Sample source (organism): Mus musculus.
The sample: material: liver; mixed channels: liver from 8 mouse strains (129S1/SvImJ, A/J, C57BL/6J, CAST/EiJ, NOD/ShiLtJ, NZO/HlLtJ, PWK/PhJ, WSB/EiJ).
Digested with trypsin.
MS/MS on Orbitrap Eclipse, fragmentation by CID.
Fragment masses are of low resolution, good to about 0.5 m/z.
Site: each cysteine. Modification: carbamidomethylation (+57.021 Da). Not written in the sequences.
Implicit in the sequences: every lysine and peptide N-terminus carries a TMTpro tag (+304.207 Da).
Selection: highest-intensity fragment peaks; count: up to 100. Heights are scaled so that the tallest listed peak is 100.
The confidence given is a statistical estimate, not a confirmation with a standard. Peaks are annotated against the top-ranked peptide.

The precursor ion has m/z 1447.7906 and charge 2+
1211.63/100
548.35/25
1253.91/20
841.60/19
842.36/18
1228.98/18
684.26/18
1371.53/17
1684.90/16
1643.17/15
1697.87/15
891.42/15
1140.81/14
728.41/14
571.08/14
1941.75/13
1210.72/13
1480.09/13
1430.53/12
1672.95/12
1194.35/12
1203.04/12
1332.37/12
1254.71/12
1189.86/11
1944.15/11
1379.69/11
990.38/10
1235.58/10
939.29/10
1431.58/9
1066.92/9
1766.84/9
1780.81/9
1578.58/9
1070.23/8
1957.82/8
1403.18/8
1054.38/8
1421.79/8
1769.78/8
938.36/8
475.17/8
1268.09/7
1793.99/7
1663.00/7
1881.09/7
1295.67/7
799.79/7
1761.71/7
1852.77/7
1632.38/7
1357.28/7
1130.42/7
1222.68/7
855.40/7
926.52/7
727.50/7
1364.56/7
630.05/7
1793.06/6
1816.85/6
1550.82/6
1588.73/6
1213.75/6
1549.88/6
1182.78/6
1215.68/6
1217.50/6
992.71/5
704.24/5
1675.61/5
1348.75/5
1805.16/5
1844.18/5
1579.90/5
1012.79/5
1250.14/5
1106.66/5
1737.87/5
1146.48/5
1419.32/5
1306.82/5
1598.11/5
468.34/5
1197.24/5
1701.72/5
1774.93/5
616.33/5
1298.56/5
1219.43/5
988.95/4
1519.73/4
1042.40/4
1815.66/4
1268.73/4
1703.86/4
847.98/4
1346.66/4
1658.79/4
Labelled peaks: 571.08 -> y5, 684.26 -> y6 +I, 926.52 -> y8 +LE, 1217.50 -> y10 +QY, 1346.66 -> y11 +E, 1210.72 -> y20++, 475.17 -> b2 +GL, 855.40 -> b5 +PPW, 1684.90 -> y14-NH3
Putative peptide: GLPPWPQLNQLEQYLEIGLEPR
Match probability: 0.90
Modifications: only the fixed ones
Formula: C128[13C]7H209N31[15N]2O37
Explained intensity: 10%
Backbone bonds with an ion: 7 of 21
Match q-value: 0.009
Taxon: Mus musculus
Neutral mass: 2893.567 Da
Residues the ladder does not order: G1-L2, P3-W5, P6-L11, Q13-Y14, L15-E16, G18-R22